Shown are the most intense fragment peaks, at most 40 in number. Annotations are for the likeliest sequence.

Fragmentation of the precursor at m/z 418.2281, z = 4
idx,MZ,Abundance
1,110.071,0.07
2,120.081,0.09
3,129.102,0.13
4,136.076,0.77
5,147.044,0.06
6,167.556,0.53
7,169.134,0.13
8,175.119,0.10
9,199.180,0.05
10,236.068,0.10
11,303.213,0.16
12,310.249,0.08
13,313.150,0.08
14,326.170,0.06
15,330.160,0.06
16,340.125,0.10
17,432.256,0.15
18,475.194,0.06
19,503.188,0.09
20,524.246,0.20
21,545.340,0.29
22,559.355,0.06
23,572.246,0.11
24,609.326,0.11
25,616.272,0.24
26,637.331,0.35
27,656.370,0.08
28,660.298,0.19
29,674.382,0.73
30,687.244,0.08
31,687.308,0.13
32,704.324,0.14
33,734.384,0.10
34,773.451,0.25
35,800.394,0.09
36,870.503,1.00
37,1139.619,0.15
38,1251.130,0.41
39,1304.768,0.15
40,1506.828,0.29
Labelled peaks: y1 +R at 175.119; y2 +K at 303.213; y3 +E at 432.256; y4 +I at 545.340; y5 +E at 674.382; y6 +V at 773.451; y7 +P at 870.503; y11 at 1304.768; y13 +SD at 1506.828; b4 at 503.188; b5 +I at 616.272; b6 +A at 687.308; b7 +L at 800.394; y5-H2O at 656.370; a4 at 475.194; internal-PVE at 326.170; internal-SDH at 340.125; immonium H at 110.071; immonium Y at 136.076
ID: YSDHIALPVEIEKR
Match probability: 0.99
Close rivals: none
Formula: C75H120N20O23
Calculated mass: 1668.8835 Da
Precursor error: -0.1 ppm
Bonds covered: 12 of 13
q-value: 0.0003
Residues whose order the peaks leave open: S2-D3

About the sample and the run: Digestion was done with trypsin. Run on Orbitrap Fusion Lumos. Note that fragments of known charge are reported as if singly charged.